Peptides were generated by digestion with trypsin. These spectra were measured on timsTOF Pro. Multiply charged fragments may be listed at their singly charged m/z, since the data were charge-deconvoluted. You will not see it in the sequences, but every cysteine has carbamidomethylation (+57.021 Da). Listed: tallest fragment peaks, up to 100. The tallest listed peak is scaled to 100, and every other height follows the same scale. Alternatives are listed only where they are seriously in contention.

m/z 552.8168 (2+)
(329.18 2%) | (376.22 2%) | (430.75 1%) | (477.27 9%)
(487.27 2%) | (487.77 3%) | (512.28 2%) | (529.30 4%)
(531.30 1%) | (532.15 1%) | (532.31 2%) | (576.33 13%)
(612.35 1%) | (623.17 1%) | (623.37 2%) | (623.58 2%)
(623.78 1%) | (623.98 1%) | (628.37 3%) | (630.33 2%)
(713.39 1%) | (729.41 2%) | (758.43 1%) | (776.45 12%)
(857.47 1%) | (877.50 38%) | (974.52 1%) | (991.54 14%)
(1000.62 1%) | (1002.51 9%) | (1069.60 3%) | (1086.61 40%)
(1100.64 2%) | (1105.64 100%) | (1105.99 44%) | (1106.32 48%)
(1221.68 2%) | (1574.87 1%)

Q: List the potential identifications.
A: LNTK(+72.02)VTGATK (confidence 90%)

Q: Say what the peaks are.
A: 376.22: y4 | 477.27: y5 | 576.33: y6 | 776.45: y7 | 877.50: y8 | 991.54: y9 | 329.18: b3 | 529.30: b4 | 628.37: b5 | 729.41: b6 | 857.47: b8 | 758.43: y7-H2O | 974.52: y9-NH3 | 487.27: y9-H2O²⁺

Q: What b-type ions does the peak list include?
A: b3, b4, b5, b6 and b8.

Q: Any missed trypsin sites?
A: Zero.

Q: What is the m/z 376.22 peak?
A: Identity of m/z 376.22: y4 - the last 4 residues (GATK), charge 1+.

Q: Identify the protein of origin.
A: Dihydrolipoyl dehydrogenase, mitochondrial (Dld, O08749), residues 274 to 283.